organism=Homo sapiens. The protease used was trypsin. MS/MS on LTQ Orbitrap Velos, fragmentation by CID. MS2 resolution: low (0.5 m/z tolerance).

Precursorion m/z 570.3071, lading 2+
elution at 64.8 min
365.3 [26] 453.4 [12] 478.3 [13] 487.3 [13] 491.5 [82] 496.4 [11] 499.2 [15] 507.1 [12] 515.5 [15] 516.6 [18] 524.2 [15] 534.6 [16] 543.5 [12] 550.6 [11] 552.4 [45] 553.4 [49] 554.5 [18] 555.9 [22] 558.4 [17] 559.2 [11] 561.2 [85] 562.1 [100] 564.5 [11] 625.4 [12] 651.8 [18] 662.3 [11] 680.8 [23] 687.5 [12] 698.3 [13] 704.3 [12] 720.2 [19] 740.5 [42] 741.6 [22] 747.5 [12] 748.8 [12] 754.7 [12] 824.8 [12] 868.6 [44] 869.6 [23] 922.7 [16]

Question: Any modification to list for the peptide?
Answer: None to report.

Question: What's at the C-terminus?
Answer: It is lysine (K).

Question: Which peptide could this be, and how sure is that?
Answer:
#1 ASIQDFIFAK: very strong, 99%

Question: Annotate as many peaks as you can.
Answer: 561.2 -> precursor-H2O^2, 491.5 -> y8^2, 868.6 -> y7, 740.5 -> y6, 365.3 -> y3, 869.6 -> y7 isotope, 741.6 -> y6 isotope, 922.7 -> b8, 515.5 -> b5, 478.3 -> y4, 625.4 -> y5, 662.3 -> b6

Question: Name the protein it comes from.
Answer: DNA polymerase zeta catalytic subunit (REV3L, O60673), residues 2902 to 2911.

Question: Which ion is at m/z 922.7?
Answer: m/z 922.7, ion b8, the first 8 residues (ASIQDFIF), charge 1+.

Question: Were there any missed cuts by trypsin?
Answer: The peptide contains none.

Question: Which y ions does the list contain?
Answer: y3, y4, y5, y6, y7 and y8.